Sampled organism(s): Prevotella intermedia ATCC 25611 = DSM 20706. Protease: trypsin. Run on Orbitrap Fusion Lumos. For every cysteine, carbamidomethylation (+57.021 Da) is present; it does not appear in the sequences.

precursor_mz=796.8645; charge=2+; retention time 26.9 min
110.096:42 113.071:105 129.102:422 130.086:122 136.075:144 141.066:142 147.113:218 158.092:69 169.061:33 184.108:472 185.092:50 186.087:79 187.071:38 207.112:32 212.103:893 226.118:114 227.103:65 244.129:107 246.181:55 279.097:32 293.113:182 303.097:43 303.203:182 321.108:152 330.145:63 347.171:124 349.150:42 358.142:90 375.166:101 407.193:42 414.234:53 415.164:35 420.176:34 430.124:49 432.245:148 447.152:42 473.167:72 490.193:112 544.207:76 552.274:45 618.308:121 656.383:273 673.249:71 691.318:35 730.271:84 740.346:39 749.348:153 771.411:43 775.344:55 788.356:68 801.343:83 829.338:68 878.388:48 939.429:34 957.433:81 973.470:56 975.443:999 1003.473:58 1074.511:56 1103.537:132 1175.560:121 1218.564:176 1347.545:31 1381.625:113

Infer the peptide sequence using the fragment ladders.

Converting the precursor at m/z 796.8645 (2+) to neutral mass gives 1591.714 Da.

Series: y; read from: C-terminus; start: water plus a proton (19.018):
y1 147.113: +128.095 = K
y2 246.181: +99.068 = V
y3 303.203: +57.022 = G
y4 432.245: +129.042 = E
y? 618.308: +186.063 = possibly W, or A + D, or E + G
y? 749.348: +131.040 = M
y? 878.388: +129.040 = E
y? 1103.537: +225.149 = possibly K + P
y? 1218.564: +115.027 = D
y? 1381.625: +163.061 = Y
From the final y ion to the full peptide (MH+): 211.10 = possibly N + P

b-ion ladder, read starting at the N-terminus, from a single proton (1.007):
b1 141.066: +140.059 = N with the terminal +26.02
b2 212.103: +71.037 = A
b3 375.166: +163.063 = Y
b4 490.193: +115.027 = D
b? 1347.545: +857.352 = a gap of unknown composition
How far from the last b ion to MH+ minus water? 227.17 = possibly K + V

Sequence with mass gaps: [+26.0157]-NAYD[225.149]EM[186.063]EGVK.

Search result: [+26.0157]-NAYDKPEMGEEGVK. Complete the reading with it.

225.149 Da is KP, whose residues add up to 225.148.
186.063 Da is GE, whose residues add up to 186.064.
The peptide's calculated mass is 1591.719 Da.

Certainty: fairly high, 85%
Peak labels: a1 at 113.071; y1-H2O at 129.102; y1-NH3 at 130.086; imm Y at 136.075; b1 at 141.066; y1 at 147.113; int(GE-H2O) at 169.061; a2 at 184.108; int(GE) at 187.071; b2 at 212.103; int(PE) at 227.103; int(DK) at 244.129; y2 at 246.181; int(YD) at 279.097; y3 at 303.203; a3 at 347.171; b3-NH3 at 358.142; b3 at 375.166; int(YDK) at 407.193; y4-H2O at 414.234; int(PEMG) at 415.164; y4 at 432.245; int(EMGE) at 447.152; b4-NH3 at 473.167; b4 at 490.193; int(PEMGE) at 544.207; y10^2 at 552.274; y6 at 618.308; int(PEMGEE) at 673.249; y12^2 at 691.318; y7 at 749.348; precursor-NH3^2 at 788.356; y8 at 878.388; y9-H2O at 957.433; y10 at 1103.537; y11 at 1218.564; b12 at 1347.545; y12 at 1381.625